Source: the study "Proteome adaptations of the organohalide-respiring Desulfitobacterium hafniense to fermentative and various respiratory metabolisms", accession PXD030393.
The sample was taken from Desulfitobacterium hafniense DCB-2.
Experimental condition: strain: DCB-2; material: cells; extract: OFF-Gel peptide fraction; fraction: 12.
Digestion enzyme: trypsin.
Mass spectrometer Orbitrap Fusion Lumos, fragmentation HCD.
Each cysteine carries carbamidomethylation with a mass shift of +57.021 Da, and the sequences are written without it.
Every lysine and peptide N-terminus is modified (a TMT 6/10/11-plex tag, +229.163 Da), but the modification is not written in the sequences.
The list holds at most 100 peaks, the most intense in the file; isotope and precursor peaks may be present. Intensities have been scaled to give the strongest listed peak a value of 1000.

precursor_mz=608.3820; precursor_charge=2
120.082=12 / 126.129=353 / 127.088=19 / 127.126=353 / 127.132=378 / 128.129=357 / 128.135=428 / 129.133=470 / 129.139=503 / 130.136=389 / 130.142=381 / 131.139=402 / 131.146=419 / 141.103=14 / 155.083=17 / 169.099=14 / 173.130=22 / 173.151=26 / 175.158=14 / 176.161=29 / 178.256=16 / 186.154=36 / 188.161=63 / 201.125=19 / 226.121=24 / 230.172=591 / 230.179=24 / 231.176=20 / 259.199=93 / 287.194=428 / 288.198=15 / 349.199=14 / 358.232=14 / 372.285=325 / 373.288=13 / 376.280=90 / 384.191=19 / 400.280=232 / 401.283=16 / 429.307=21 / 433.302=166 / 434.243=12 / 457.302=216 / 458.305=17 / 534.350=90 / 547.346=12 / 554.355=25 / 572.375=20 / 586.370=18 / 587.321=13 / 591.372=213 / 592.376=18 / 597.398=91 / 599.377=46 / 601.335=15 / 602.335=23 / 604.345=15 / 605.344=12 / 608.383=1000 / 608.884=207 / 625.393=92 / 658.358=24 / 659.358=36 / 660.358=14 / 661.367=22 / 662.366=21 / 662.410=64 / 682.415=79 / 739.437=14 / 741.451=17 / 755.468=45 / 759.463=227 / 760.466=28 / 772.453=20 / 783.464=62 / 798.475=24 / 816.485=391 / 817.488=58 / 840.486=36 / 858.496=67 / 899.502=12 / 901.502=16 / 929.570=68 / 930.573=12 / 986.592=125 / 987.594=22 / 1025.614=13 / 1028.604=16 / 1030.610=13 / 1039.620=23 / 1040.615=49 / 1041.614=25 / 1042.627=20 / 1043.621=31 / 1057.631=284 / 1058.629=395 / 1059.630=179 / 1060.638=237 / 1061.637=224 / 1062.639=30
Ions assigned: y1 at 376.28, y2 at 433.30, y3 at 534.35, y4 at 591.37, y5 at 662.41, y6 at 759.46, y7 at 816.49, y8 at 929.57, b1 at 287.19, b2 at 400.28, b3 at 457.30, b4 at 554.36, b5 at 625.39, b6 at 682.42, b7 at 783.46, b8 at 840.49, y6-H2O at 741.45, y7-H2O at 798.48, a1 at 259.20, a2 at 372.29, a3 at 429.31, a5 at 597.40, a7 at 755.47, parent-H2O^2 at 599.38, parent^2 at 608.38, internal GP-CO at 127.09, internal PA-CO at 141.10, internal GP at 155.08, internal PA at 169.10, internal GPA at 226.12, internal PAGTG at 384.19, whole tag at 230.17, tag reporter at 126.13, tag reporter at 127.13, tag reporter at 127.13, tag reporter at 128.13, tag reporter at 128.14, tag reporter at 129.13, tag reporter at 129.14, tag reporter at 130.14, tag reporter at 130.14, tag reporter at 131.14, tag reporter at 131.15, whole tag M+1 at 231.18, b1 M+1 at 288.20, a2 M+1 at 373.29, b2 M+1 at 401.28, b3 M+1 at 458.31, y4 M+1 at 592.38, parent^2 M+1 at 608.88, y6 M+1 at 760.47, y7 M+1 at 817.49, y8 M+1 at 930.57
Putative peptide: GIGPAGTGK - near certain
Formula: C48[13C]8H96N12[15N]2O15; Theoretical neutral mass: 1214.7389 Da; Precursor error: +8.7 ppm; Bond coverage: 8 of 8; Species: Desulfitobacterium hafniense; Order not fixed by the main ion series: none